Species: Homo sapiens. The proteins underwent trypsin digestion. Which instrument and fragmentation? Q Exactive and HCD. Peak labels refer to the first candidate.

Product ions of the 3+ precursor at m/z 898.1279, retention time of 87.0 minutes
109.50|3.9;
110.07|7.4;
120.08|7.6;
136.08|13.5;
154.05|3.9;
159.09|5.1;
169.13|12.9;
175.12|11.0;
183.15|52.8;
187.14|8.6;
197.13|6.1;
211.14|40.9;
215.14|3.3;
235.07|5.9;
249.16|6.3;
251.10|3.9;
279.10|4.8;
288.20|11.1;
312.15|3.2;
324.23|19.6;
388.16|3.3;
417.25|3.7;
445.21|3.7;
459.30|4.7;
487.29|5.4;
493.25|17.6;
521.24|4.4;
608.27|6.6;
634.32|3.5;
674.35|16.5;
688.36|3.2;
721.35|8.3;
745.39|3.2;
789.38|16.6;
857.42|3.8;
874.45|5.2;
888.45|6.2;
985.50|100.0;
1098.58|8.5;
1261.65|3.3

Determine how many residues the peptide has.
The peptide has 21 residues.

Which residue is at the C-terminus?
Arginine (R)

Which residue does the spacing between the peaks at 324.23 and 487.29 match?
Gap of 163.06 observed, consistent with residue mass 163.06 for tyrosine (Y).

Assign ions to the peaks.
175.12 = y1 +R, 288.20 = y2 +L, 417.25 = y3 +E, 674.35 = y5 +QE, 789.38 = y6 +D, 888.45 = y7 +V, 985.50 = y8 +P, 493.25 = y8^2+, 1098.58 = y9 +I, 1261.65 = y10 +Y, 211.14 = b2 +PI, 324.23 = b3 +L, 487.29 = b4 +Y, 688.36 = b6 +SN, 874.45 = b7 +W, 857.42 = b7-NH3, 183.15 = a2, 459.30 = a4, 169.13 = int PV-CO, 197.13 = int PV, 251.10 = int YS, 279.10 = int DY, 388.16 = int SNW, 445.21 = int SK[GG]D, 521.24 = int K[GG]DY, 608.27 = int SK[GG]DY, 634.32 = int K[GG]DYI, 136.08 = Y immonium, 159.09 = W immonium

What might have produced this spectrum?
PILYSNWLSK[GG]DYIPVDQEELR
Estimated probability: 99%